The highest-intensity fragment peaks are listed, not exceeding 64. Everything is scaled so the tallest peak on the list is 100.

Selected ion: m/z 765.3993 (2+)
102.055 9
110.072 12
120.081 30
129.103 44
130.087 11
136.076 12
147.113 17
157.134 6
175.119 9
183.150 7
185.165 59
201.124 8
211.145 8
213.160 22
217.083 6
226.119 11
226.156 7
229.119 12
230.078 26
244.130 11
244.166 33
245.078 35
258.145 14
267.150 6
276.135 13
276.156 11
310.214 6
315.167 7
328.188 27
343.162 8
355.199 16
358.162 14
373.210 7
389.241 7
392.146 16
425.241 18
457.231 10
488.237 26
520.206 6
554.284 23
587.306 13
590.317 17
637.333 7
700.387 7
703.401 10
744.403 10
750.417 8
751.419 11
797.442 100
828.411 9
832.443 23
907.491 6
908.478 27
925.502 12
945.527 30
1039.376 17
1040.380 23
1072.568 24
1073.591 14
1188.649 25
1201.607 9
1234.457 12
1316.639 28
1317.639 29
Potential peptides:
* (+42.01)-DALDKLEISNLEK (confidence 90%)
Modified residues: acetylation on the N-terminus
Chemical formula: C66H112N16O25
Precursor mass error: -9.4 ppm
Intensity explained: 20%
Backbone bonds with an ion: 8 of 12
Measured neutral mass: 1528.784 Da
Residues the ladder does not order: D1-L3, D4-K5, S9-N10
Explained peaks:
102.055 9 imm E
110.072 12 unassigned
120.081 30 unassigned
129.103 44 y1-H2O
130.087 11 y1-NH3
136.076 12 unassigned
147.113 17 y1
157.134 6 unassigned
175.119 9 unassigned
183.150 7 unassigned
185.165 59 unassigned
201.124 8 unassigned
211.145 8 unassigned
213.160 22 unassigned
217.083 6 unassigned
226.119 11 unassigned
226.156 7 unassigned
229.119 12 unassigned
230.078 26 unassigned
244.130 11 unassigned
244.166 33 unassigned
245.078 35 unassigned
258.145 14 y2-H2O
267.150 6 unassigned
276.135 13 unassigned
276.156 11 y2
310.214 6 unassigned
315.167 7 unassigned
328.188 27 unassigned
343.162 8 unassigned
355.199 16 unassigned
358.162 14 unassigned
373.210 7 unassigned
389.241 7 y3
392.146 16 unassigned
425.241 18 unassigned
457.231 10 unassigned
488.237 26 unassigned
520.206 6 unassigned
554.284 23 unassigned
587.306 13 unassigned
590.317 17 y5
637.333 7 unassigned
700.387 7 unassigned
703.401 10 y6
744.403 10 unassigned
750.417 8 unassigned
751.419 11 unassigned
797.442 100 unassigned
828.411 9 unassigned
832.443 23 y7
907.491 6 unassigned
908.478 27 unassigned
925.502 12 unassigned
945.527 30 y8
1039.376 17 unassigned
1040.380 23 unassigned
1072.568 24 unassigned
1073.591 14 unassigned
1188.649 25 y10
1201.607 9 unassigned
1234.457 12 unassigned
1316.639 28 unassigned
1317.639 29 unassigned

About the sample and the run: The sample originates from Borreliella burgdorferi. Sample details: run type: fraction series; strain: B31-5A4; extract: total proteome, high pH reversed-phase fractionation; fraction: fraction 10.